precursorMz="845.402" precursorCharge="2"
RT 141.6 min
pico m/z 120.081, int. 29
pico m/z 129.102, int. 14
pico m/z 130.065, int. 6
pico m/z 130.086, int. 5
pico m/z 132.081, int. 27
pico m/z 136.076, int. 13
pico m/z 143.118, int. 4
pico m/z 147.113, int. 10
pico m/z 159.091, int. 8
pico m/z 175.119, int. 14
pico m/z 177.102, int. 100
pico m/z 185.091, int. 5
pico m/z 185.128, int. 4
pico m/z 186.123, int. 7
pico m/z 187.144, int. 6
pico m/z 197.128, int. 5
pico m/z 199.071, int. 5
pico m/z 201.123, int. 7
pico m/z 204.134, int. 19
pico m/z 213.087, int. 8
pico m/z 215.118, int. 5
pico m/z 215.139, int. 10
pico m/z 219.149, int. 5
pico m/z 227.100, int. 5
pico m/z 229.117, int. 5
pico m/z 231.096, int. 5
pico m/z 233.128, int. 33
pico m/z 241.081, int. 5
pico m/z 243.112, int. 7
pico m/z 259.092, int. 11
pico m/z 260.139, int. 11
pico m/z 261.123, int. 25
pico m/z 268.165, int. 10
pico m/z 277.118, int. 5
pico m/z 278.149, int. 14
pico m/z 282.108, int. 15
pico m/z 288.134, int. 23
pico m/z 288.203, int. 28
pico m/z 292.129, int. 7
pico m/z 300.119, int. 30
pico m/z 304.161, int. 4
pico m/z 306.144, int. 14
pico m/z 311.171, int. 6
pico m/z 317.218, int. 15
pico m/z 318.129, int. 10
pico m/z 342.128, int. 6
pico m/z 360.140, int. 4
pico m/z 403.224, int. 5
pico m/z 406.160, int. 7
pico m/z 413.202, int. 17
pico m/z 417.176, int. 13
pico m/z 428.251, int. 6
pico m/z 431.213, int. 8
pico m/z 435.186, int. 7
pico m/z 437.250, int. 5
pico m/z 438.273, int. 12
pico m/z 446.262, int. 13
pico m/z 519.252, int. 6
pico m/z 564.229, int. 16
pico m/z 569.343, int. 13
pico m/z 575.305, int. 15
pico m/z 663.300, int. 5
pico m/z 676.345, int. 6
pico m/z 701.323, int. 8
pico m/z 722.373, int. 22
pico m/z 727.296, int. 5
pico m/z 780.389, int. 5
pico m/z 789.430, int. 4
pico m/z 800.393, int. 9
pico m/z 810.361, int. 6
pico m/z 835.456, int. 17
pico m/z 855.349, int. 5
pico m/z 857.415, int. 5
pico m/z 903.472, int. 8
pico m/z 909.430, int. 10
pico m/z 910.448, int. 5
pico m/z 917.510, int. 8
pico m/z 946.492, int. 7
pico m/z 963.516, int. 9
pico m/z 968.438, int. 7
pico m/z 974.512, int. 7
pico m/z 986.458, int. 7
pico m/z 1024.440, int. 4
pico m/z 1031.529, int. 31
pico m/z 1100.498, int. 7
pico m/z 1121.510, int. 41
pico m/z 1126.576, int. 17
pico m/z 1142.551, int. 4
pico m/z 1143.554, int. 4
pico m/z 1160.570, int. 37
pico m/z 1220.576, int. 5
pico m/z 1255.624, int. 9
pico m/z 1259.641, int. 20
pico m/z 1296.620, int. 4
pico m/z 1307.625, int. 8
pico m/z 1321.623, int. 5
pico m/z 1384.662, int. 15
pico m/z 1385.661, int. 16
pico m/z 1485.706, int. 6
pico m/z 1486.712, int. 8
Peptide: (+57.02)-FTEEYQLFEELGK [probable, 85%]
Formula: C78H112N16O26
Theoretical neutral mass: 1688.7934 Da
Matched intensity: 42%
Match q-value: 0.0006
Protein match: Calcium/calmodulin-dependent protein kinase type II subunit alpha (Camk2a, P11798)
Residues: 9-21
Species: Mus musculus
Observed mass: 1688.789 Da
Order taken from the database: none
Annotated peaks: 147.113 = y1 +K; 204.134 = y2 +G; 317.218 = y3 +L; 446.262 = y4 +E; 575.305 = y5 +E; 722.373 = y6 +F; 835.456 = y7 +L; 963.516 = y8 +Q; 1126.576 = y9 +Y; 1255.624 = y10 +E; 1384.662 = y11 +E; 1485.706 = y12 +T; 306.144 = b2 +(+57.02)-FT; 435.186 = b3 +E; 564.229 = b4 +E; 727.296 = b5 +Y; 855.349 = b6 +Q; 968.438 = b7 +L; 129.102 = y1-18; 130.086 = y1-17; 186.123 = y2-18; 428.251 = y4-18; 946.492 = y8-17; 288.134 = b2-18; 417.176 = b3-18; 177.102 = a1; 278.149 = a2; 342.128 = int. TEE-18; 360.140 = int. TEE; 406.160 = int. FEE; 120.081 = Imm-F; 136.076 = Imm-Y; 1385.661 = y11 iso1; 1486.712 = y12 iso1

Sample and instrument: The sample under study is from Mus musculus. Conditions of this sample: genotype: wild type. The enzyme used for digestion was trypsin. MS instrument: Q Exactive Plus | fragmentation: HCD.